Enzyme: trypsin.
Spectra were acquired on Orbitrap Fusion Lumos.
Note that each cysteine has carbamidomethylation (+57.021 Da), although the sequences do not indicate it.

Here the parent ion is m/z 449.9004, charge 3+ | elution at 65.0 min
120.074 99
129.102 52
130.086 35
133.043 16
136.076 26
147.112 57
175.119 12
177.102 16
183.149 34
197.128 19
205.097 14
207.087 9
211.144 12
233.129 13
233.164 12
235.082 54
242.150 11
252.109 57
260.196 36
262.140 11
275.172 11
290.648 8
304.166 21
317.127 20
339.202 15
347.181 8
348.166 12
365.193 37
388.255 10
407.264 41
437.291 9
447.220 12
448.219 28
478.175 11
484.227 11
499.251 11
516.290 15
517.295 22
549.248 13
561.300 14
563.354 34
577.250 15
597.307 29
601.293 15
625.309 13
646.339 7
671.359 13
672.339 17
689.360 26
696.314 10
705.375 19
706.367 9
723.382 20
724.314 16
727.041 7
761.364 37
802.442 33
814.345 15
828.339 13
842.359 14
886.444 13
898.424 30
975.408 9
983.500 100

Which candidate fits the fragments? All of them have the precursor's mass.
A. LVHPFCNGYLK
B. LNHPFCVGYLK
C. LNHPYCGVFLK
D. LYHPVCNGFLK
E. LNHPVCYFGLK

C, sequence LNHPYCGVFLK. Matches (b and y ions) = 3 for A, 6 for B, 11 for C, 4 for D and 6 for E.

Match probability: 0.99
Peaks accounted for: y_8 at 983.500; y_1 at 147.112; y_1-H2O at 129.102; y_3 at 407.264; b_3 at 365.193; y_2 at 260.196; y_1-NH3 at 130.086; y_5 at 563.354; Imm-Y at 136.076; internal GVF at 304.166; y_6 at 723.382; internal CGV at 317.127; Imm-C(cam) at 133.043; internal PYCGVF at 724.314; b_10++ at 601.293; b_7 at 842.359; y_7 at 886.444; b_5 at 625.309; b_3-NH3 at 348.166; internal PYCG at 478.175; b_3-H2O at 347.181
Likely also present: FGFVHDEELGAK (3+), giving b_2 at 205.097; y_3 at 275.172; y_4 at 388.255; y_5 at 517.295; y_6 at 646.339; y_7 at 761.364; y_8 at 898.424